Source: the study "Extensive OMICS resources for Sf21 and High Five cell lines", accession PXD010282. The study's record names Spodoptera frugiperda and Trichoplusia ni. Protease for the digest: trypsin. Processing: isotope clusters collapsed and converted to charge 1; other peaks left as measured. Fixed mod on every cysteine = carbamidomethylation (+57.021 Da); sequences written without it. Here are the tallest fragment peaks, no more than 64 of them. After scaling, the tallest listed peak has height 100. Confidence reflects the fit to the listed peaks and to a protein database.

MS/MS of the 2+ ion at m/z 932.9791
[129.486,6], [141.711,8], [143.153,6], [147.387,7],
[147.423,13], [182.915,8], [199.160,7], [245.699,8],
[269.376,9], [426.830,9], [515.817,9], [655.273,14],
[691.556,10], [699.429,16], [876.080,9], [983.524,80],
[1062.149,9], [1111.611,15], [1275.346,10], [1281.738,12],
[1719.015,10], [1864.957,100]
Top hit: DTETHAVKPVQSPTAAGR, about even
Annotation: 655.273 [b6], 983.524 [y10], 1111.611 [y11], 1281.738 [y13], 1864.957 [precursor]